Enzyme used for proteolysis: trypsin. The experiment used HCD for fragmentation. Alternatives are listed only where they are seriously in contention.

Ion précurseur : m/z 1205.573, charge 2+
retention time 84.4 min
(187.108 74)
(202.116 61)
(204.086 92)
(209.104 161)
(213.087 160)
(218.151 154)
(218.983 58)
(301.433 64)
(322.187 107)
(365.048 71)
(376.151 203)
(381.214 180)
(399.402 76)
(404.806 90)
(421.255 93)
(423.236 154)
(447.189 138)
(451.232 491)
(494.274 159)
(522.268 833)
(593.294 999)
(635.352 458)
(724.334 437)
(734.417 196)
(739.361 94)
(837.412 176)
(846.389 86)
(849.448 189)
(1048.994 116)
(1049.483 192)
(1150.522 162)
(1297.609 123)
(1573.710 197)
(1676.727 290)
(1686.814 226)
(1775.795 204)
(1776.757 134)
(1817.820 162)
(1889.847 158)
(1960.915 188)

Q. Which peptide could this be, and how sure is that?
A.
1. DVVHALVDEGDFFEIMPDYAK (confidence 0.99)

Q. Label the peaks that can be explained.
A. a2 = 187.11, int(HA) = 209.10, int(PD) = 213.09, y2 = 218.15, int(HAL) = 322.19, int(PDY) = 376.15, y3 = 381.21, int(VHAL) = 421.26, a4 = 423.24, int(PDYA) = 447.19, b4 = 451.23, a5 = 494.27, b5 = 522.27, y5 = 593.29, b6 = 635.35, y6 = 724.33, b7 = 734.42, y7 = 837.41, b8 = 849.45, y18(2+) = 1048.99, b11 = 1150.52, b12 = 1297.61, b14 = 1573.71, y14 = 1676.73, b15 = 1686.81, y15 = 1775.80, b16 = 1817.82

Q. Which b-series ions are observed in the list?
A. b4, b5, b6, b7, b8, b11, b12, b14, b15 and b16.

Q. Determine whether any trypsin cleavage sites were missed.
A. No missed cleavages.

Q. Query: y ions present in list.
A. y2, y3, y5, y6, y7, y14, y15 and y18.

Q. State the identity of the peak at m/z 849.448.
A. At m/z 849.448 the ion is b8, which denotes the first 8 residues (DVVHALVD), charge 1+.